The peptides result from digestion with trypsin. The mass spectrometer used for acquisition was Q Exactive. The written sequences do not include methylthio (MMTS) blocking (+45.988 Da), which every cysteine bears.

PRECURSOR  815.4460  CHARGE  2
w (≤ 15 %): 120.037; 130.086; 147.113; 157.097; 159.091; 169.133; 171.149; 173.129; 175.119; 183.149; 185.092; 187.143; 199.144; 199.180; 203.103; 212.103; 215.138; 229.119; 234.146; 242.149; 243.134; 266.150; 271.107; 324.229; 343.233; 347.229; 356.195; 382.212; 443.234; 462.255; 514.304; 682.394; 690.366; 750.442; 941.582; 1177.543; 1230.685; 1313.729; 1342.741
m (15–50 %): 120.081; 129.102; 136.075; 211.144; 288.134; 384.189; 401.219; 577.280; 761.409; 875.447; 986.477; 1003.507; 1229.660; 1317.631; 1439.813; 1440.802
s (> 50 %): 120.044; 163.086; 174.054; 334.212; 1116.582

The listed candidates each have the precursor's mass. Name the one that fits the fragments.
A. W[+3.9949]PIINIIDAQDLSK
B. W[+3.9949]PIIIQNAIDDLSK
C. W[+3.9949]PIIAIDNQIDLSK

B
Compare the matched b and y ions: 11 for A, 16 for B and 11 for C.

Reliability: 0.90
Assignments: 163.086: a1, 1116.582: y10, 401.219: b3, 986.477: y9-NH3, 1439.813: y13, 1229.660: y11, 875.447: y8, 288.134: b2, 129.102: y1-H2O, 1003.507: y9, 211.144: int PI, 761.409: y7, 577.280: y5, 130.086: y1-NH3, 356.195: int IQN, 690.366: y6, 1342.741: y12, 462.255: y4, 324.229: int PII, 242.149: int IQ, 147.113: y1, 234.146: y2, 347.229: y3, 183.149: int PI-CO, 514.304: b4, 229.119: int ID, 159.091: imm W